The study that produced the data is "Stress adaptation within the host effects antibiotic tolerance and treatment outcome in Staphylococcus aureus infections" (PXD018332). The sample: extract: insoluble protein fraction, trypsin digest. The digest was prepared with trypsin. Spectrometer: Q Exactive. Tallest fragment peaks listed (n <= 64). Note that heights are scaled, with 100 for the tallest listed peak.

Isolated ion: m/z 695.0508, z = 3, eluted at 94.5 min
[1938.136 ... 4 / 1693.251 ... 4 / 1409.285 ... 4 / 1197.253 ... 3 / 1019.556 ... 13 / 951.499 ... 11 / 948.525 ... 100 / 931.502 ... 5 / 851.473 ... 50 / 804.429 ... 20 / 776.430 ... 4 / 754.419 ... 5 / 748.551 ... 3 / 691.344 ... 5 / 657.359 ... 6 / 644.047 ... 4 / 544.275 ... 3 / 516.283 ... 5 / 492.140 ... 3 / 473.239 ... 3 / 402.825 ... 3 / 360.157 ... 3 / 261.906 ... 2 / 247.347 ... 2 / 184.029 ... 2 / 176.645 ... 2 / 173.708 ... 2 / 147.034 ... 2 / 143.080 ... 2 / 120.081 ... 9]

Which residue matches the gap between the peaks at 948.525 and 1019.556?
A difference of 71.031 is observed; it matches alanine (A), residue mass 71.037.

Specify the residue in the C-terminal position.
R, arginine.

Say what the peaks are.
754.419 is y6, 851.473 is y7, 948.525 is y8, 1019.556 is y9, 360.157 is b3, 544.275 is b5, 691.344 is b6, 804.429 is b7, 951.499 is b8, 931.502 is y8-NH3, 516.283 is a5, 776.430 is a7, 657.359 is PDALFI internal, 120.081 is Imm-F

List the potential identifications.
FPDALFIFLAPPSLEHLR (prob. 98%)

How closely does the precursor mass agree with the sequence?
With a calculated m/z of 695.0507, the error comes to +0.2 ppm.